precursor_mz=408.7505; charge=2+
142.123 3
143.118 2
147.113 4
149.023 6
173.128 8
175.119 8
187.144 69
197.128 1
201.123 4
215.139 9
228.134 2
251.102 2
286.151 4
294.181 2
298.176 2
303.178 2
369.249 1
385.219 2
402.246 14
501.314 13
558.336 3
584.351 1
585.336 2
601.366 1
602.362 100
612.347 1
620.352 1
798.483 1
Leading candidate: TITVVQR
Conf.: very strong, 99%
Molecular formula: C35H65N11O11; Calculated mass: 815.4865 Da; Matched intensity: 90%; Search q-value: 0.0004; Species: Mus musculus; Order not fixed by the main ion series: T1-I2
Fragment ions:
173.128: int(TV-28)
175.119: y1
187.144: a2
197.128: b2-18
201.123: int(TV)
215.139: b2
228.134: int(VQ)
286.151: y2-17
298.176: b3-18
303.178: y2
385.219: y3-17
402.246: y3
501.314: y4
584.351: y5-18
585.336: y5-17
602.362: y5

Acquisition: Species: Mus musculus. Sample conditions: material: RNA pull-down eluate from differentiated neuronal cell lysate; extract: desthiobiotinylated RNA affinity purification. Proteins were subjected to digestion with trypsin. Data acquired on Q Exactive HF. Fragment peaks have been charge-reduced to 1+ wherever their charge could be determined.